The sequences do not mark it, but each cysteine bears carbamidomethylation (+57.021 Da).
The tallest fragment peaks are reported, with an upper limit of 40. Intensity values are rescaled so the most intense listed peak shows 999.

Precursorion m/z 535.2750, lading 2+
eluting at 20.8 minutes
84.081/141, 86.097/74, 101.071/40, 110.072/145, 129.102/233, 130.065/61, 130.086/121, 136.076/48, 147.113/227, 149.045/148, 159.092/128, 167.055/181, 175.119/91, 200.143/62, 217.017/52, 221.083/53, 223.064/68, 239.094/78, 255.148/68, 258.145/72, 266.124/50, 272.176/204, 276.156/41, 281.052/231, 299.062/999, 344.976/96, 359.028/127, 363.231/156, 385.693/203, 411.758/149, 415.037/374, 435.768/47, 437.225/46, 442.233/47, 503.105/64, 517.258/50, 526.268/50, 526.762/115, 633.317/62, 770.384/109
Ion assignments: 84.081 imm(K-NH3) | 86.097 imm(L/I) | 101.071 imm(Q) | 110.072 imm(H) | 129.102 y1-H2O | 130.086 y1-NH3 | 147.113 y1 | 159.092 imm(W) | 258.145 y2-H2O | 272.176 a2 | 276.156 y2 | 385.693 y6(2+) | 437.225 b3 | 442.233 y7(2+) | 526.268 precursor-H2O(2+) | 526.762 precursor-NH3(2+) | 633.317 y5 | 770.384 y6
Suggested sequence: WLHQQTEK
Estimated probability: 99%
Molecular formula: C48H72N14O14; Error: +0.2 ppm; Intensity explained: 39%; Species: Mus musculus; Order not fixed by the main ion series: Q4-T6

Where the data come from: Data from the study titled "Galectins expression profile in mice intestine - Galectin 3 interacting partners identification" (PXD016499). organism=Mus musculus. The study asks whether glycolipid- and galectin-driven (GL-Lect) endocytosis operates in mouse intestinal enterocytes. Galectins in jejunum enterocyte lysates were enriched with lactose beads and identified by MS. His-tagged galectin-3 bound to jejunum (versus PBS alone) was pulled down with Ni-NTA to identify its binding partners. Sample details: strain: C57BL/6; material: jejunum enterocytes. Enzymatic digestion was performed using trypsin. Tandem mass spectra were obtained by HCD.